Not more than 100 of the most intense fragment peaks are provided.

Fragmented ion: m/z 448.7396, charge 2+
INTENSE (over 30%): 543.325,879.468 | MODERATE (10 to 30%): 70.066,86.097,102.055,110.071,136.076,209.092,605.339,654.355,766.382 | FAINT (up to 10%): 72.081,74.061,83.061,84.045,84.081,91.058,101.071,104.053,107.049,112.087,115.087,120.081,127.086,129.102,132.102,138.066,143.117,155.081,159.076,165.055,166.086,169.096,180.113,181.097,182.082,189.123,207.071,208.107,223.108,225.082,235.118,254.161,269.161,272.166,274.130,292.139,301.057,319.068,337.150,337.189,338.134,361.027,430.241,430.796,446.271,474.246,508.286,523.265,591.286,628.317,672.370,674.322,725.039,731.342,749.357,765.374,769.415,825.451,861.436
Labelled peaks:
132.102,y1
269.161,y2
508.286,y5
605.339,y6
155.081,b2
292.139,b3
628.317,b7
765.374,b8
274.130,b3-H2O
127.086,a2
474.246,internal-PPAAH
70.066,immonium P
86.097,immonium L/I
110.071,immonium H
Candidate: GPHPPAAHL
P(correct): 0.99
Lower-ranked matches: none in contention
Precursor error: -2.0 ppm
Backbone bonds with an ion: 5 of 8
Source protein: T-box transcription factor TBX2 (TBX2, Q13207)
Residues: 81-89

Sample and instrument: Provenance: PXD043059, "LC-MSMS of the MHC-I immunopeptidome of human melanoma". Species: Homo sapiens. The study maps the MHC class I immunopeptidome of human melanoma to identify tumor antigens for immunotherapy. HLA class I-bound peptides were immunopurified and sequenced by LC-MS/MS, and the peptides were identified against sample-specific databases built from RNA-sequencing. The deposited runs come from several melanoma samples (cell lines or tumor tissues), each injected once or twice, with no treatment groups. Experimental condition: extract: MHC class I immunoprecipitated peptides. Keep in mind that nobody digested this sample with a protease before measuring it. The peptides were measured on orbitrap.